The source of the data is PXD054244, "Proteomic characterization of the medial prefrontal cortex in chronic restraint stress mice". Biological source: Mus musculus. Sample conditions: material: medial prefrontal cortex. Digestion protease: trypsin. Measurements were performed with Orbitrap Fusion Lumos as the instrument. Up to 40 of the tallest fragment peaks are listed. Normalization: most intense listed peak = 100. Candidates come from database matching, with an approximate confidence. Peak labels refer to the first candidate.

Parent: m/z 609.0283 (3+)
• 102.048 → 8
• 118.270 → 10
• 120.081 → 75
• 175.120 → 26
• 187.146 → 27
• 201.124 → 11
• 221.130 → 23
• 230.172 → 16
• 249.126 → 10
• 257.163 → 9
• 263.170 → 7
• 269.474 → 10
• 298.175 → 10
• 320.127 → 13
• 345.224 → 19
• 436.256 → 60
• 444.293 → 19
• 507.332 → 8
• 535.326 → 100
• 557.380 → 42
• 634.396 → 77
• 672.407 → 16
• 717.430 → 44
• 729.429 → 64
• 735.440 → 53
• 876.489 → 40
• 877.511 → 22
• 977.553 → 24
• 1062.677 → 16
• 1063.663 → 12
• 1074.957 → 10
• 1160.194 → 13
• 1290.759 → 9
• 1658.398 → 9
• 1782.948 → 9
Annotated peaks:
- 175.120: y1
- 345.224: y3
- 444.293: y4
- 557.380: y5
- 672.407: y6
- 729.429: y7
- 876.489: y8
- 977.553: y9
- 1290.759: y12
- 436.256: b1
- 535.326: b2
- 634.396: b3
- 735.440: b4
- 257.163: y2-NH3
- 717.430: b4-H2O
- 507.332: a2
- 201.124: int. VT
- 221.130: int. TF-CO
- 249.126: int. TF
- 320.127: int. FGD
- 120.081: immonium F
Peptide candidates:
- [TMTpro]-MVVTLTFGDIVAVR, probability 99%
Explained intensity: 81%
Cleavages seen: 12 of 13
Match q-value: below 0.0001
Source protein: Fatty acid-binding protein, brain (Fabp7, P51880)
Location: 114-127
Species: Mus musculus
Neutral mass: 1824.063 Da